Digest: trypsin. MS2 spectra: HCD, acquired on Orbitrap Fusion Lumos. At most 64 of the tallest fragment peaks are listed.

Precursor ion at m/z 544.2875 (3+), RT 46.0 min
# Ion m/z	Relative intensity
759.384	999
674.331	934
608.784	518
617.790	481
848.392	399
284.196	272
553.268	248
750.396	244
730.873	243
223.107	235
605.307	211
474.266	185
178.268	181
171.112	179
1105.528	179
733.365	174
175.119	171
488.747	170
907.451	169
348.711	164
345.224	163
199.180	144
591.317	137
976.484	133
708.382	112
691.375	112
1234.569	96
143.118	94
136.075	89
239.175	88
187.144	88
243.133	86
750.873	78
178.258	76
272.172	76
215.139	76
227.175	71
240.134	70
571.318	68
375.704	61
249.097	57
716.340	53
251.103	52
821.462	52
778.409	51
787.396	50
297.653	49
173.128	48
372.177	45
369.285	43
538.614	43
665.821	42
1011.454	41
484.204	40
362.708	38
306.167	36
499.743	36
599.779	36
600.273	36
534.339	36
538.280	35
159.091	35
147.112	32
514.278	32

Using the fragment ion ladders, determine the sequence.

Precursor: m/z 544.2875; charge: 3+; neutral mass: 1629.841 Da.

y series read C-terminus first; origin at water plus a proton (19.018):
y1 175.119: +156.101 = R
y3 345.224: +170.105 = a gap, perhaps A + V, or G + L/I
y4 474.266: +129.042 = E
y5 605.307: +131.041 = M
y6 733.365: +128.058 = Q
y7 848.392: +115.027 = D
y8 976.484: +128.092 = K
y9 1105.528: +129.044 = E
y10 1234.569: +129.041 = E
Delta (MH+ - last y): 396.28 = a gap that this step does not resolve

The b series goes from the N-terminus, and its starting value is a proton (1.007):
b2 171.112: +170.105 = a gap, perhaps A + V, or G + L/I
b3 284.196: +113.084 = L/I

The complement of y 1234.569 lies 113.09 from b 284.196: L/I

That gives (170.105 Da)LLEEKDQME(170.105 Da)R; these steps do not settle the rest. Any L could be I.

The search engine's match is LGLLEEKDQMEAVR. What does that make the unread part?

LG accounts for the 170.105 gap (calc. 170.106).
AV accounts for the 170.105 gap (calc. 170.106).
The whole peptide comes to 1629.840 Da, against 1629.841 measured.

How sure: firm
Ions assigned: a2 143.118; b2 171.112; y1 175.119; int(LL-CO) 199.180; int(LE-CO) 215.139; int(LL) 227.175; int(LE) 243.133; b3 284.196; y3 345.224; int(LEE) 372.177; y4 474.266; y8++ 488.747; prec-H2O+++ 538.280; prec-NH3+++ 538.614; y9++ 553.268; y5 605.307; y10-H2O++ 608.784; y10++ 617.790; y11-NH3++ 665.821; y11++ 674.331; y6-NH3 716.340; y12++ 730.873; y6 733.365; y13-NH3++ 750.873; y13++ 759.384; y7 848.392; y8 976.484; y9 1105.528; y10 1234.569